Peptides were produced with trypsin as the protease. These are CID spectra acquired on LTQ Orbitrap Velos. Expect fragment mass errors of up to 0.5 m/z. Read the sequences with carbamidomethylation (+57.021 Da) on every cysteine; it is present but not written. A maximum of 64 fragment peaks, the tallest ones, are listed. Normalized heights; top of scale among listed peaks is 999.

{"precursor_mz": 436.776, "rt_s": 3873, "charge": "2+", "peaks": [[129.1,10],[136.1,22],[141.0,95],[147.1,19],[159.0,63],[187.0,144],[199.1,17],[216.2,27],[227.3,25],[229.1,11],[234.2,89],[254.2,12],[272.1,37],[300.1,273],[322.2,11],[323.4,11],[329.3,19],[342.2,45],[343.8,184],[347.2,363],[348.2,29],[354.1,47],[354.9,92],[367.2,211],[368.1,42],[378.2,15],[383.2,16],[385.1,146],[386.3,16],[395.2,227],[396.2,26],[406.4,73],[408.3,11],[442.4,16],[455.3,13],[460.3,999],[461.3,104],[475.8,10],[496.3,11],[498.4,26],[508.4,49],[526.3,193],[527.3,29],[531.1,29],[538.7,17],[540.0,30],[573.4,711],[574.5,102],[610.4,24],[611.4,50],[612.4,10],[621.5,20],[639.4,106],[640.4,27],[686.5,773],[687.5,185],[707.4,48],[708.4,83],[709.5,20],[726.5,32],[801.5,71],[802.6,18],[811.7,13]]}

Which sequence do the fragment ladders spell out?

Charge 2+ and m/z 436.776 put the neutral mass of the precursor at 871.537 Da.

From a start of water plus a proton (19.018), the y ions read from the C-terminal end:
y1 147.1: +128.1 = K/Q
y2 234.2: +87.1 = S
y3 347.2: +113.0 = L/I
y4 460.3: +113.1 = L/I
y5 573.4: +113.1 = L/I
y6 686.5: +113.1 = L/I
y7 801.5: +115.0 = D
Beyond the last y ion, up to the whole peptide (MH+): 71.0 = A

Series: b; read from: N-terminus; start: a proton (1.007):
b(n) 187.0: +186.0 = a gap consistent with W, or A + D, or E + G, or S + V
b(n) 300.1: +113.1 = L/I
b(n) 526.3: +226.2 = a gap consistent with E + P, or L/I + L/I
b(n) 639.4: +113.1 = L/I
b(n) 726.5: +87.1 = S
Interval from the last b ion to the full peptide (MH+ less H2O): 128.0 = K/Q

Record: peptide ADLLIISK, matched; mass 871.538 Da, calculated. Caveat: nothing in these steps tells L from I or K from Q.

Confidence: almost certain
Marked peaks:
460.3: y4
686.5: y6
573.4: y5
347.2: y3
300.1: b3
395.2: b4-H2O
526.3: b5
687.5: y6 13C
343.8: y6²⁺
187.0: b2
639.4: b6
461.3: y4 13C
574.5: y5 13C
234.2: y2
708.4: b7-H2O
801.5: y7
159.0: a2
611.4: a6
508.4: b5-H2O
272.1: a3
726.5: b7
527.3: b5 13C
640.4: b6 13C
216.2: y2-H2O
498.4: a5
396.2: b4-H2O 13C
621.5: b6-H2O
709.5: b7-H2O 13C
147.1: y1
802.6: y7 13C